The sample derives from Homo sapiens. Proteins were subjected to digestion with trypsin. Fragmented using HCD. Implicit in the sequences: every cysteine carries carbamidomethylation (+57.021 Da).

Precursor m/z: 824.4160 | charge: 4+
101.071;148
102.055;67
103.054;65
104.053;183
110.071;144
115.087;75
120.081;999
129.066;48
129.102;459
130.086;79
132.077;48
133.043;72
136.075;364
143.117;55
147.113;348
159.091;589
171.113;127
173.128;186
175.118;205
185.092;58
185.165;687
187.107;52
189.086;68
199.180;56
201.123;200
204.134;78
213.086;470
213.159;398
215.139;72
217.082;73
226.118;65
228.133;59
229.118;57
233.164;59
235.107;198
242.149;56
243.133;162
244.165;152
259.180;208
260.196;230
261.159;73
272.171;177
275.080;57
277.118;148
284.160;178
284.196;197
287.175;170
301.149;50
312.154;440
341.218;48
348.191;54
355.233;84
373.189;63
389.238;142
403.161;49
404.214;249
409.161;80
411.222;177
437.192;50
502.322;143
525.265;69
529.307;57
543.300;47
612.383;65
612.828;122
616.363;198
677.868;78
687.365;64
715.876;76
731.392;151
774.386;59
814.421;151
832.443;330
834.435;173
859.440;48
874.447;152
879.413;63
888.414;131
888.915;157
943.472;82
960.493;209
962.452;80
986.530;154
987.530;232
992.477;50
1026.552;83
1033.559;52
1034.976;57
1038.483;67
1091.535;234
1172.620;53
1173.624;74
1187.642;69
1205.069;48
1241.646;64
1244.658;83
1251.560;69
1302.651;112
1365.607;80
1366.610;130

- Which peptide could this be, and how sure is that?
  VIAAMTVGKDVSSLFPDVVNCMQTDNLELK
Confidence: very strong

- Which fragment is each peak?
  Q immonium (101.071) | E immonium (102.055) | M immonium (104.053) | F immonium (120.081) | y1-18 (129.102) | y1-17 (130.086) | C(cam) immonium (133.043) | y1 (147.113) | a2 (185.165) | b2 (213.159) | y2 (260.196) | b3 (284.196) | int(GKD) (301.149) | int(PDV) (312.154) | int(SLF) (348.191) | b4 (355.233) | y3 (389.238) | int(PDVV) (411.222) | y4 (502.322) | int(PDVVN) (525.265) | b11^2+ (543.300) | y5 (616.363) | b14-18^2+ (677.868) | y6 (731.392) | y7-18 (814.421) | y7 (832.443) | y15-18^2+ (879.413) | y15^2+ (888.414) | y15^2+ M+1 (888.915) | y8-17 (943.472) | y8 (960.493) | b10 (986.530) | y9 (1091.535) | b12 (1172.620) | b12 M+1 (1173.624) | b13-18 (1241.646) | y10 (1251.560) | y11 (1365.607) | y11 M+1 (1366.610)

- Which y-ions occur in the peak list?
  y1, y2, y3, y4, y5, y6, y7, y8, y9, y10, y11 and y15.

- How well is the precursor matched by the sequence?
  The error is +0.1 ppm relative to the theoretical m/z of 824.4159.